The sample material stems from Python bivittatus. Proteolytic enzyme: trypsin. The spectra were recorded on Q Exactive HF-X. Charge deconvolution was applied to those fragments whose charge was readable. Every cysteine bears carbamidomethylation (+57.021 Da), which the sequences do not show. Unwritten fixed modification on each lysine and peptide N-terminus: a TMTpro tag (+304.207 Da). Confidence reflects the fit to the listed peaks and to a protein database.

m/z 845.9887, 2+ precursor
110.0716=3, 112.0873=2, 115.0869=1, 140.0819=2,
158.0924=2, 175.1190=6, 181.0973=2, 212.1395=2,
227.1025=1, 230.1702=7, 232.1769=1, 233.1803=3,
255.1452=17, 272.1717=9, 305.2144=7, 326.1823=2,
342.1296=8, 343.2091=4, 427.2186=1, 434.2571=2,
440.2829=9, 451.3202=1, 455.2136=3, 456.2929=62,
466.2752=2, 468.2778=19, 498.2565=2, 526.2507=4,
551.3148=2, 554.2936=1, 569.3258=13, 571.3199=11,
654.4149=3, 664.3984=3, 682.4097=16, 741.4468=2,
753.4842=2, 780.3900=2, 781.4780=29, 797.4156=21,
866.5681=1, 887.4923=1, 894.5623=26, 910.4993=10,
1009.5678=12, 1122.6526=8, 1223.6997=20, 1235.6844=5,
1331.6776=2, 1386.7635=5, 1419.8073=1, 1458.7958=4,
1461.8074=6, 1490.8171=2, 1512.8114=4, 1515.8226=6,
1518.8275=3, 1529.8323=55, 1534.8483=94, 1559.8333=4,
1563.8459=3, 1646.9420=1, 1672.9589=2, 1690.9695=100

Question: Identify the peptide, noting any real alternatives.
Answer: YTIVIPEDLAPR (confidence 0.99)

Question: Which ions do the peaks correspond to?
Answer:
112.0873 → imm. R-NH3
158.0924 → y1-NH3
175.1190 → y1
227.1025 → int PE
255.1452 → y2-NH3
272.1717 → y2
305.2144 → cleaved tag
326.1823 → y3-NH3
342.1296 → int PED
343.2091 → y3
440.2829 → a1
455.2136 → int IPED
456.2929 → y4
468.2778 → b1
526.2507 → int PEDLA
551.3148 → b2-H2O
554.2936 → y5-NH3
569.3258 → b2
571.3199 → y5
654.4149 → a3
664.3984 → b3-H2O
682.4097 → b3
753.4842 → a4
780.3900 → y7-NH3
781.4780 → b4
797.4156 → y7
866.5681 → a5
894.5623 → b5
910.4993 → y8
1009.5678 → y9
1122.6526 → y10
1223.6997 → y11
1235.6844 → b8
1419.8073 → b10
1690.9695 → precursor

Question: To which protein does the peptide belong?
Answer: Cytoplasmic aconitate hydratase (ACO1, A0A9F2R205), residues 52 to 63.

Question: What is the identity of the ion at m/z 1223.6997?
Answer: m/z 1223.6997, ion y11, the last 11 residues (TIVIPEDLAPR), charge 1+.

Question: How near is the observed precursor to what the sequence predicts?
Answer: Calc. m/z 845.9886, error +0.1 ppm.